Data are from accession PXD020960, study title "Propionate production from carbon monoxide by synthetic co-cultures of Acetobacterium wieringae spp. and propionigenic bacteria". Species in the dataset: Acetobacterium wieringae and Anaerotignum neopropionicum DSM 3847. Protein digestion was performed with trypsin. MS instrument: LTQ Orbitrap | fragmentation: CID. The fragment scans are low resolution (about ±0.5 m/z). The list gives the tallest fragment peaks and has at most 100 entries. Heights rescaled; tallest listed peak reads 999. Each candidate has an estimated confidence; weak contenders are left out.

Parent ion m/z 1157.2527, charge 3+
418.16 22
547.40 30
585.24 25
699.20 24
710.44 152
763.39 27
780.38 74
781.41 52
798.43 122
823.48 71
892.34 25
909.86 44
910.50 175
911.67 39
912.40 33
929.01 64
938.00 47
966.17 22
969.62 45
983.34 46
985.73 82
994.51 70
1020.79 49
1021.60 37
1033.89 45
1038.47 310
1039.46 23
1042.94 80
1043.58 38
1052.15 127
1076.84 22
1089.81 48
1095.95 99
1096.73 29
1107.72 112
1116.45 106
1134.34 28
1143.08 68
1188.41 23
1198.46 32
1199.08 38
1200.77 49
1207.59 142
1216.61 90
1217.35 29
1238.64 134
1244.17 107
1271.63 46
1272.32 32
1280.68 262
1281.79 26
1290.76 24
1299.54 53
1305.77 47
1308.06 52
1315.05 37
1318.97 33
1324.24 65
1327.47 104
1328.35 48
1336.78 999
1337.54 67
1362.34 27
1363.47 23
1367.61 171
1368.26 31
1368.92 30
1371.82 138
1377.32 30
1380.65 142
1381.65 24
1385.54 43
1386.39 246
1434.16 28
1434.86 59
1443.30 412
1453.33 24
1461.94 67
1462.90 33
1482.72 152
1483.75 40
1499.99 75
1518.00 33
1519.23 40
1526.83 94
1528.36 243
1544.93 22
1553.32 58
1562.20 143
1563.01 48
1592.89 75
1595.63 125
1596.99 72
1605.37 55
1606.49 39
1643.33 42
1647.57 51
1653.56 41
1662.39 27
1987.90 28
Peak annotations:
ion	m/z
y4	418.16
y5 +E	547.40
y6 +Y	710.44
y7 +I	823.48
y8 +S	910.50
y9 +Q	1038.47
y11 +SI	1238.64
y13 +DE	1482.72
y14 +L	1595.63
y17(2+) +DKV	969.62
y20(2+) +AEF	1143.08
y21(2+) +D	1200.77
y22(2+) +S	1244.17
y23(2+) +Q	1308.06
y24(2+) +G	1336.78
y25(2+) +V	1386.39
y26(2+) +N	1443.30
y28(2+) +GL	1528.36
y29(2+) +E	1592.89
y30(2+) +T	1643.33
y30(3+)	1095.95
b6	585.24
b8 +NV	798.43
b14	1385.54
b18(2+)	938.00
b19 +L	1987.90
b20(2+) +D	1052.15
b21(2+) +E	1116.45
b23(2+) +SI	1216.61
b24(2+) +Q	1280.68
b25(2+) +S	1324.24
b26(2+) +I	1380.65
b28(2+) +YE	1526.83
b29(2+) +A	1562.20
b31(2+) +SI	1662.39
b8-H2O	780.38
b19-H2O(2+)	985.73
b23-H2O(2+)	1207.59
b26-H2O(2+)	1371.82
y19(2+) or b21-H2O(2+)	1107.72
y12 or b14-H2O	1367.61
y8 M+1	911.67
y9 M+1	1039.46
y13 M+1	1483.75
ID: ALTEGLNVGQSDAEFDKVLDESIQSIYEASIK
Confidence: 0.99
Competing matches: none close
Calculated monoisotopic mass: 3468.7148 Da
Precursor error: +6.2 ppm
Share of listed intensity explained: 71%
Stretches of unproven order: A1-L2, G5-L6, A13-E14, D16-V18, S22-I23, S30-I31